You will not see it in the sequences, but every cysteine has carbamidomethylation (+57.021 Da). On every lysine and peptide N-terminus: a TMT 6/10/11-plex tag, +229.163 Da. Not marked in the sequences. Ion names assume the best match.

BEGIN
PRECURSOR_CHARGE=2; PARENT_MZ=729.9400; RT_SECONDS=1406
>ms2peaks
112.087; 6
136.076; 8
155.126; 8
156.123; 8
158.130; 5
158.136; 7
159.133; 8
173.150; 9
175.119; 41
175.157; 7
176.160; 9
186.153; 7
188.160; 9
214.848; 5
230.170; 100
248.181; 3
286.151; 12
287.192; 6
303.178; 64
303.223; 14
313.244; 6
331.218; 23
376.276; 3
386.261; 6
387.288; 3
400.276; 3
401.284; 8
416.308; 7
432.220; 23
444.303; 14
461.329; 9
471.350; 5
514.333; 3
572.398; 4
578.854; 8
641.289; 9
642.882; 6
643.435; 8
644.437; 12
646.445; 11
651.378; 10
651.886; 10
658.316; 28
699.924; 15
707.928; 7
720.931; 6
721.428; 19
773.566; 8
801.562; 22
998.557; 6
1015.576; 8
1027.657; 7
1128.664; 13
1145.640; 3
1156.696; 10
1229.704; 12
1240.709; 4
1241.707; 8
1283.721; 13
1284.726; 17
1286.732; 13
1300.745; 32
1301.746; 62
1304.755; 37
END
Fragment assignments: 112.09 -> R-NH3 immonium; 175.12 -> y1; 230.17 -> whole tag; 286.15 -> y2-NH3; 303.18 -> y2; 303.22 -> a1; 331.22 -> b1; 416.31 -> a2; 432.22 -> y3; 444.30 -> b2; 471.35 -> LK internal; 514.33 -> b5++; 578.85 -> b6++; 641.29 -> y5-NH3; 642.88 -> b7++; 658.32 -> y5; 720.93 -> parent-H2O++; 721.43 -> parent-NH3++; 773.57 -> a3; 801.56 -> b3; 998.56 -> y6-NH3; 1015.58 -> y6; 1027.66 -> b5; 1128.66 -> y7; 1156.70 -> b6
Peptide call: TLKPEEQR, 0.99
Mods: only the fixed ones
Elemental formula: C58[13C]8H113N15[15N]2O19
Matched intensity: 53%
Backbone bonds with an ion: 6 of 7
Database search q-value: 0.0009
Source protein: Plectin (Plec, Q9QXS1)
Order taken from the database: P4-E5

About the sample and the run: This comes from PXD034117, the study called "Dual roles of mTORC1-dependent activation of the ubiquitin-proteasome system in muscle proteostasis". The sample analysed here came from Mus musculus. Sample conditions: material: skeletal muscle. enzyme=trypsin. Recorded on Q Exactive HF.